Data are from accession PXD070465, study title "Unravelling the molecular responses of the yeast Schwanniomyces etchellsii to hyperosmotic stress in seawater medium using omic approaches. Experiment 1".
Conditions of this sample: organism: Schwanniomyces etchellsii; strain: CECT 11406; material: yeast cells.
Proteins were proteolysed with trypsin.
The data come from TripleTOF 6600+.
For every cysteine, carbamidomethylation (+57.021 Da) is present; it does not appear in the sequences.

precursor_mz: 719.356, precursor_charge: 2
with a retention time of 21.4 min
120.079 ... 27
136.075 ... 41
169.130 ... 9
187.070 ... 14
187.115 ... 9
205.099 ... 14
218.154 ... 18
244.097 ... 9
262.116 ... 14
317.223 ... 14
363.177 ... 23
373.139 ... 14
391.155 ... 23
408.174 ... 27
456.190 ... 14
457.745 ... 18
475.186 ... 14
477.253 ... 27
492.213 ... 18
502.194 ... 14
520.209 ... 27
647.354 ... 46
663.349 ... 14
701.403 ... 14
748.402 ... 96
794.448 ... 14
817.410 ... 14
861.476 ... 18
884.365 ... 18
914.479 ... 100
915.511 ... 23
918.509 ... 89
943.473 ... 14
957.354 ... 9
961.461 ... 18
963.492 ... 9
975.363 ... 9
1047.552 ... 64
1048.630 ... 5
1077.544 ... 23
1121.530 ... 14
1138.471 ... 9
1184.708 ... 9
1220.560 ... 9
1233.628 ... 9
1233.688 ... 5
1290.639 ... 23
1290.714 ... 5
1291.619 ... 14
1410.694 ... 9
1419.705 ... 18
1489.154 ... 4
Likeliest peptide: FGGEEGLTGLCVAK (confidence 0.99)
PTMs: only the fixed ones | Calculated mass: 1436.6970 Da | Bonds covered: 12 of 13 | Precursor neutral mass: 1436.697 Da | Order not fixed by the main ion series: G9-L10
Peaks accounted for: 120.079 (immonium F); 187.070 (internal-GE); 205.099 (b2); 262.116 (b3); 317.223 (y3); 373.139 (internal-GGEE); 391.155 (b4); 477.253 (y4); 492.213 (a5); 502.194 (b5-H2O); 520.209 (b5); 647.354 (y6); 748.402 (y7); 861.476 (y8); 918.509 (y9); 961.461 (b10); 1047.552 (y10); 1220.560 (b12); 1233.628 (y12); 1290.639 (y13); 1291.619 (b13)